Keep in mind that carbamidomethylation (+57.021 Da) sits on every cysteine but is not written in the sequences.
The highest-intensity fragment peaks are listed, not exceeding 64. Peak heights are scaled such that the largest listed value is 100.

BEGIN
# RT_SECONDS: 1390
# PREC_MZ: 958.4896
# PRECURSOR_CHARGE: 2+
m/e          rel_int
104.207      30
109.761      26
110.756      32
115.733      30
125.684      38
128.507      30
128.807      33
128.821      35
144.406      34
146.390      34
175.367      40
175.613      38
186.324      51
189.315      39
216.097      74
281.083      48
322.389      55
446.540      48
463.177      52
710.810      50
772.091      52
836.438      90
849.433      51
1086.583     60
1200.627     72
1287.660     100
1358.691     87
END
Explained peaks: 836.438 [y7] | 1086.583 [y9] | 1200.627 [y10] | 1287.660 [y11] | 1358.691 [y12] | 216.097 [b2]
Peptide candidates: {"NTTQLASNHIAVQHPER": "90%"}
Elemental formula: C80H130N28O27 | Calculated mass: 1914.9660 Da | Explained intensity: 36% | Bonds covered: 6 of 16 | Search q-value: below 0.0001 | Order not shown by the fragments: N1-T2, T3-L5, H9-I10, A11-R17

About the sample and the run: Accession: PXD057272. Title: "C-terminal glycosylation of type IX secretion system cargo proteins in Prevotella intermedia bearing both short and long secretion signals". The sample derives from Prevotella intermedia ATCC 25611 = DSM 20706. Experimental condition: strain: ATCC 25611; medium: brain-heart infusion and tryptic soy broth with hemin, vitamin K and cysteine; time: 24 h growth. Digestion was done with trypsin. Acquired on Orbitrap Fusion Lumos.